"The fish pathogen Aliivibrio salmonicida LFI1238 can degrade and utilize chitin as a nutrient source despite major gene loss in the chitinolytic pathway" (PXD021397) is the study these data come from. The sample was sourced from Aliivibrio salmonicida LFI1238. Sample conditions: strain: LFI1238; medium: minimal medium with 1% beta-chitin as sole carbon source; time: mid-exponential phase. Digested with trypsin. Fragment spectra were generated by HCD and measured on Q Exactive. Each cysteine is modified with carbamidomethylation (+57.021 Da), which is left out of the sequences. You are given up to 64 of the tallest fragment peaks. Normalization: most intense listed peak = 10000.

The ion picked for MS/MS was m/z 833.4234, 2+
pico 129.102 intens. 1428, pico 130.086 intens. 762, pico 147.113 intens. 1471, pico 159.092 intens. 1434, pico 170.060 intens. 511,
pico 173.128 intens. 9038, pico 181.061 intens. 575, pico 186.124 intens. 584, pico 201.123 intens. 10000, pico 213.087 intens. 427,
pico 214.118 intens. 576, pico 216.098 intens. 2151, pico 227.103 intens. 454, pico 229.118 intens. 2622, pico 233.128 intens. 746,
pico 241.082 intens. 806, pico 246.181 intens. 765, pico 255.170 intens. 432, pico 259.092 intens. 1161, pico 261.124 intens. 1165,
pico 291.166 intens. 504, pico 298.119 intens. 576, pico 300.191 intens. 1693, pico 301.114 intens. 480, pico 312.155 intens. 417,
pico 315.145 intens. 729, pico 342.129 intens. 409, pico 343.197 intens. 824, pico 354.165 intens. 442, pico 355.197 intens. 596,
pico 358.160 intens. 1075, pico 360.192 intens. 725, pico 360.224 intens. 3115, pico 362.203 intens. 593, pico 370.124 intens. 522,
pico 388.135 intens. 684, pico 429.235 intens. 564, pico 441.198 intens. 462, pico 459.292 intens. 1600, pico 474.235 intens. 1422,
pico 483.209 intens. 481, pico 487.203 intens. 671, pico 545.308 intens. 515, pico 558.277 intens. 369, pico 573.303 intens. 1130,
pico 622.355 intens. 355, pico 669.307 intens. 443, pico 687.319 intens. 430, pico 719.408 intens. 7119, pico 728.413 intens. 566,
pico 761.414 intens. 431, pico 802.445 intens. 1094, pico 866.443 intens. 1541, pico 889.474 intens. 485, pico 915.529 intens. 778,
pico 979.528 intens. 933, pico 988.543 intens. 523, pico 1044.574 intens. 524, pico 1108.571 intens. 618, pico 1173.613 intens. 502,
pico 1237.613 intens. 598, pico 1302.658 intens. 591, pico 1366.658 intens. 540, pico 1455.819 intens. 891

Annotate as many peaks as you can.
- y1, 147.113
- y2, 246.181
- y3, 360.224
- y4, 459.292
- y5, 622.355
- y6, 719.408
- y7, 866.443
- y8, 979.528
- y9, 1108.571
- y10, 1237.613
- y11, 1366.658
- b2, 201.123
- b3, 300.191
- b4, 429.235
- b5, 558.277
- b6, 687.319
- y1-H2O, 129.102
- y1-NH3, 130.086
- y3-NH3, 343.197
- y7-CH4SO, 802.445
- y8-CH4SO, 915.529
- y9-CH4SO, 1044.574
- y10-CH4SO, 1173.613
- y11-CH4SO, 1302.658
- b6-H2O, 669.307
- a2, 173.128
- internal VN-CO, 186.124
- internal VN, 214.118
- internal VE, 229.118
- internal PY-CO, 233.128
- internal EE-H2O, 241.082
- internal EE, 259.092
- internal PY, 261.124
- internal VEE, 358.160
- internal PYV, 360.192
- internal EEE-H2O, 370.124
- internal EEE, 388.135
- internal PYVN, 474.235
- internal VEEE, 487.203
- internal PYVNV, 573.303

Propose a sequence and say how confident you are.
TVVEEELM[Oxidation]PYVNVK (99%)

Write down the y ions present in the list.
y1, y2, y3, y4, y5, y6, y7, y8, y9, y10 and y11.

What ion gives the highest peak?
The peak at m/z 201.123 is b2: the first 2 residues (TV), charge 1+.